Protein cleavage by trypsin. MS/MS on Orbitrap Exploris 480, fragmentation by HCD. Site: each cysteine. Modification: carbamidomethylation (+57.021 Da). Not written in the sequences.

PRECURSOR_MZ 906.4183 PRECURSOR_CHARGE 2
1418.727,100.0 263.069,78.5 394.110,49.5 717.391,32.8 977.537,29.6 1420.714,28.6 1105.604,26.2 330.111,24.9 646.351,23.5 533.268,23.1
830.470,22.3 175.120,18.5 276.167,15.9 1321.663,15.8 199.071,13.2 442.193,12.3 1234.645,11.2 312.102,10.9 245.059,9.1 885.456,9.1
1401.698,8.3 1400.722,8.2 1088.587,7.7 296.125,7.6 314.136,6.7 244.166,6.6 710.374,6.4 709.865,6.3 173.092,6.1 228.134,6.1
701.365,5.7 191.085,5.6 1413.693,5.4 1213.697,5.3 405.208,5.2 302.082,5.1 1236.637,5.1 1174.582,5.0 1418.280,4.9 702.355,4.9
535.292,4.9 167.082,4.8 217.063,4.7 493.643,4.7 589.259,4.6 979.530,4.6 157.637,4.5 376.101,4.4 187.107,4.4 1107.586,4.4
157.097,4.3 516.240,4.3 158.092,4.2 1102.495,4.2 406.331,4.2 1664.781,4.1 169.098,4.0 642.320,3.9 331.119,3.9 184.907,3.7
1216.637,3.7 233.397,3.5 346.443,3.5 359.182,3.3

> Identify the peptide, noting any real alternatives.
M[Oxidation]DMPSEQFLAIQETR
Assignment confidence: 99%
Also possible: none found

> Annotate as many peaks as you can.
y1-NH3 = 158.092, y1 = 175.120, b2-CH4SO = 199.071, b2-H2O = 245.059, b2 = 263.069, y2 = 276.167, PSE-H2O internal = 296.125, PSE internal = 314.136, b3-CH4SO = 330.111, b3-H2O = 376.101, b3 = 394.110, y3 = 405.208, PSEQ internal = 442.193, y4-NH3 = 516.240, y4 = 533.268, PSEQF internal = 589.259, y5 = 646.351, y12-NH3^2 = 701.365, y12^2 = 709.865, y6 = 717.391, y7 = 830.470, y8 = 977.537, y9-NH3 = 1088.587, y9 = 1105.604, y10-H2O = 1216.637, y10 = 1234.645, y11 = 1321.663, y12-H2O = 1400.722, y12-NH3 = 1401.698, y12 = 1418.727, y14 = 1664.781

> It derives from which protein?
Uncharacterized protein (Rmet_4721, Q1LE43), residues 1 to 15.

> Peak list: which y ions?
y1, y2, y3, y4, y5, y6, y7, y8, y9, y10, y11, y12 and y14.

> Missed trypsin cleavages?
Missed sites: 0.